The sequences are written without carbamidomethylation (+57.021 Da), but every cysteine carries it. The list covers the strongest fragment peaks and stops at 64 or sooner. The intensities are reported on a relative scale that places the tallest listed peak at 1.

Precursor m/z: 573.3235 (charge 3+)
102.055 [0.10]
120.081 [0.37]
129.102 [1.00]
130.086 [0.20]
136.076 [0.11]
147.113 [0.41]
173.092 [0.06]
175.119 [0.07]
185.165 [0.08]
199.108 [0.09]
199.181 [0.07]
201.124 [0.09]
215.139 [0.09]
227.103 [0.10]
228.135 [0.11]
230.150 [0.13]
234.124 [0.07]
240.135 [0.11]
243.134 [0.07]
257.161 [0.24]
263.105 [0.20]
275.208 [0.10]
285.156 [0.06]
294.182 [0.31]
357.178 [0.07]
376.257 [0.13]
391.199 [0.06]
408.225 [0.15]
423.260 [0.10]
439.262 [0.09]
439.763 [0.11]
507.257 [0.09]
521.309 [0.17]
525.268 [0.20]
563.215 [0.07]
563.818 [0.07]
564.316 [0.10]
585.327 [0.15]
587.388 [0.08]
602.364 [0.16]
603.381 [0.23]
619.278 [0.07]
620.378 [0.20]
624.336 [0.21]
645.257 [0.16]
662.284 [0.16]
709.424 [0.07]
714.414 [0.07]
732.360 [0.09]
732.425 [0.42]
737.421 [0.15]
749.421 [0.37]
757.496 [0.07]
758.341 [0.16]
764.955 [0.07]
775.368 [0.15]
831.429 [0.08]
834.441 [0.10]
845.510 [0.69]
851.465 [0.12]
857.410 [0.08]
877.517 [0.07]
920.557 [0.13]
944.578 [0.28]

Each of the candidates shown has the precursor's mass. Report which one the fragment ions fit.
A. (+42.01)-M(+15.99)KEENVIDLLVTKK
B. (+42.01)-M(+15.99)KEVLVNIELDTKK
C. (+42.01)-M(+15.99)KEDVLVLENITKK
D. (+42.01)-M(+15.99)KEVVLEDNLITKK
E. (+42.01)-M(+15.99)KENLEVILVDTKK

(+42.01)-M(+15.99)KEDVLVLENITKK, candidate C.

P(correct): 0.90
Labelled peaks: Imm-E (102.055), y1-H2O (129.102), y1-NH3 (130.086), y1 (147.113), y2 (275.208), internal-LEN (357.178), y3 (376.257), y7++ (423.260), y5 (603.381), y6-H2O (714.414), y6 (732.425), y13++ (764.955), y7 (845.510), y8 (944.578)